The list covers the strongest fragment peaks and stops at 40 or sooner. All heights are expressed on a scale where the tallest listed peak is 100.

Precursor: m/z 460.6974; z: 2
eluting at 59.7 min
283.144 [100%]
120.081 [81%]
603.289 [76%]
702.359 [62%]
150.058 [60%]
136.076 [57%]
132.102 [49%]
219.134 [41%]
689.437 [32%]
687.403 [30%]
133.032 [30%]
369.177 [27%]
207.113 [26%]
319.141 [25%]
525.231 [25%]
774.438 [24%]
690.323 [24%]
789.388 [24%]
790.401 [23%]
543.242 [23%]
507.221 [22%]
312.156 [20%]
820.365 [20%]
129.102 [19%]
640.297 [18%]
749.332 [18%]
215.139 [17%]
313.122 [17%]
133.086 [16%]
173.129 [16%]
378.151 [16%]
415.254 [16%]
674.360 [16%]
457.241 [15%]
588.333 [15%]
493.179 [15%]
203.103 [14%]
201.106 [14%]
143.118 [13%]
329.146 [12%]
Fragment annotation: 150.058 (y1) | 378.151 (y3) | 493.179 (y4) | 329.146 (b4) | 543.242 (b6) | 640.297 (b7) | 525.231 (b6-H2O)
Assignment: SSGPVDPMM 90%
Intensity explained: 14%; Backbone bonds with an ion: 5 of 8; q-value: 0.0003; Order not fixed by the main ion series: S1-P4

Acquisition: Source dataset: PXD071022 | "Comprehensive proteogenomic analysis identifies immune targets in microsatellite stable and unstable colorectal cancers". The sample was taken from Homo sapiens. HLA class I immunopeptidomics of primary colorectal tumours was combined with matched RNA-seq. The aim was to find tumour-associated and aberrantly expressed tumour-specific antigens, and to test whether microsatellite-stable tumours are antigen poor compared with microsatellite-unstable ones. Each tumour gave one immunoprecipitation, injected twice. Recorded for this sample: material: primary tumor tissue (large intestine); clinical group: colorectal adenocarcinoma; extract: HLA class I peptides (W6/32 immunoprecipitation). The workflow contained no protease digestion step. Measured on Orbitrap Ascend.